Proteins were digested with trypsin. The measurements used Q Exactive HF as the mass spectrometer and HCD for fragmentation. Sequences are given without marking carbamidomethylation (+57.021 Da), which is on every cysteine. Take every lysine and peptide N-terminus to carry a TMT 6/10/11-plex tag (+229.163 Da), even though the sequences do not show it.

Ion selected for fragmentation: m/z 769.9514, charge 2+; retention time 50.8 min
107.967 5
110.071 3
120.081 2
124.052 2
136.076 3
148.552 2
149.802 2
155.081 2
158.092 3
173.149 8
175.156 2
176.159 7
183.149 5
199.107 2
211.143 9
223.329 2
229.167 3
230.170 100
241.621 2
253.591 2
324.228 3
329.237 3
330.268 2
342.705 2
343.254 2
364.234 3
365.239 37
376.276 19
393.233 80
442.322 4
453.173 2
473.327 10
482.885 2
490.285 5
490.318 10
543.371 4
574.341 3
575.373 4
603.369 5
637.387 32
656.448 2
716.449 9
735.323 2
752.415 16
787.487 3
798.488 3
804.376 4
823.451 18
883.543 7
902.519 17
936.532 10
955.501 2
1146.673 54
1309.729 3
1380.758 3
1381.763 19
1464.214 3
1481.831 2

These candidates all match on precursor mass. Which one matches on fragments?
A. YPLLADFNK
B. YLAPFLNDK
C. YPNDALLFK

A, namely YPLLADFNK. Matched b and y ions by option: 13 for A, 3 for B and 4 for C.

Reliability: 0.99
What each peak is:
120.081,F immonium
136.076,Y immonium
183.149,internal PL-CO
211.143,internal PL
230.170,cleaved tag
324.228,internal PLL
365.239,a1
376.276,y1
393.233,b1
490.285,b2
490.318,y2
575.373,a3
603.369,b3
637.387,y3
716.449,b4
752.415,y4
787.487,b5
823.451,y5
902.519,b6
936.532,y6
1146.673,y8